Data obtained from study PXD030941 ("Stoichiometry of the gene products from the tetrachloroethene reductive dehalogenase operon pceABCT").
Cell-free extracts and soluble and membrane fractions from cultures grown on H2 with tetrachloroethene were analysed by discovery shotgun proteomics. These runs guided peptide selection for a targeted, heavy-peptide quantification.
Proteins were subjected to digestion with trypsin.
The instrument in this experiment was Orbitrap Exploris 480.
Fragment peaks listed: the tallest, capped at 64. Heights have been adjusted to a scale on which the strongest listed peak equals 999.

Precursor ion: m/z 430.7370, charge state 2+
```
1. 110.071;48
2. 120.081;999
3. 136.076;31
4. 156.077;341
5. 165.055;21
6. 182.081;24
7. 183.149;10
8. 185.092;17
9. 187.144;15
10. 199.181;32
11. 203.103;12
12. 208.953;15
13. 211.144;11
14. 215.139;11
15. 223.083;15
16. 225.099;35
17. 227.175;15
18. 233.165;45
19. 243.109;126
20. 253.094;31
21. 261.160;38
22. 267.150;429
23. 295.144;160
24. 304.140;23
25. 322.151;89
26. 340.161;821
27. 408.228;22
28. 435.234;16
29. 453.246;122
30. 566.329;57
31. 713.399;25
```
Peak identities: y1 at 156.08 | y2 at 243.11 | y3 at 340.16 | y4 at 453.25 | y5 at 566.33 | y6 at 713.40 | b2 at 295.14 | b3 at 408.23 | y2-H2O at 225.10 | y3-H2O at 322.15 | y4-H2O at 435.23 | a2 at 267.15 | internal IP-CO at 183.15 | internal PS at 185.09 | internal LI-CO at 199.18 | internal IP at 211.14 | internal LI at 227.18 | internal FL-CO at 233.17 | internal FL at 261.16 | immonium H at 110.07 | immonium F at 120.08
Peptide matches: {"FFLIPSH": 0.99}
Formula: C44H61N9O9
Bonds covered: 6 of 6
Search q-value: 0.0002
Cleavage: one end was not made by the enzyme